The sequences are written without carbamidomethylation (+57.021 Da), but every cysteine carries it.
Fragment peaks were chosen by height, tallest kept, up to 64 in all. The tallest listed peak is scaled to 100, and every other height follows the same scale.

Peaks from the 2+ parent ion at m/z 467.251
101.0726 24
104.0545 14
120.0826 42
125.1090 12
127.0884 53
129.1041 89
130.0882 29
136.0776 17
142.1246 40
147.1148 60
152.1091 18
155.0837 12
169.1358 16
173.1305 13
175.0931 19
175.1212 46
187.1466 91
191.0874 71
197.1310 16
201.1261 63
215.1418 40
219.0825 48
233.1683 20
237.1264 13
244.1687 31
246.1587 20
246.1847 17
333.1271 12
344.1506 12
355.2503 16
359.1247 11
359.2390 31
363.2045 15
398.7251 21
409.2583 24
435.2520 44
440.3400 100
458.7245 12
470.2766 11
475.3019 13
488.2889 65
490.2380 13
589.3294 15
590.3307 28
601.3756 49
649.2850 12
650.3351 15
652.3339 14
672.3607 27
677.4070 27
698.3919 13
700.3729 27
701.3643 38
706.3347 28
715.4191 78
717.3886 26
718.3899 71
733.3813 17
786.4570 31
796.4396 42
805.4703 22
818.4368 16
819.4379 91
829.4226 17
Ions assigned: 175.1212 y_1 +R, 246.1587 y_2 +A, 488.2889 y_4 +EL, 601.3756 y_5 +I, 715.4191 y_6 +N, 786.4570 y_7 +A, 219.0825 b_2 +M[Oxidation]A, 333.1271 b_3 +N, 470.2766 y_4-H2O, 698.3919 y_6-NH3, 155.0837 b_2-CH4SO, 191.0874 a_2, 435.2520 precursor-CH4SO 2+, 104.0545 immonium M
Matches:
1. M[Oxidation]ANIELAR (99%)
Chemical formula: C38H68N12O13S; Monoisotopic mass: 932.4750 Da; Precursor neutral mass: 932.487 Da; Residues the ladder does not order: E5-L6

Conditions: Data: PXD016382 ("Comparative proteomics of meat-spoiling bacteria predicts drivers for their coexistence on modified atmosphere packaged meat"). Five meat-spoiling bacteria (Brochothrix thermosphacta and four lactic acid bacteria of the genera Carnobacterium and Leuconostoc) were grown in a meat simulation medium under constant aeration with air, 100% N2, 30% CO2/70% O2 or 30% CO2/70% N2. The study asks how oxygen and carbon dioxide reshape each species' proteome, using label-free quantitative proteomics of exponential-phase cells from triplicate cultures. Experimental condition: material: bacterial cells; medium: meat simulation medium; time: exponential growth phase. The proteins underwent trypsin digestion. Data were collected with HCD fragmentation on Q Exactive HF-X.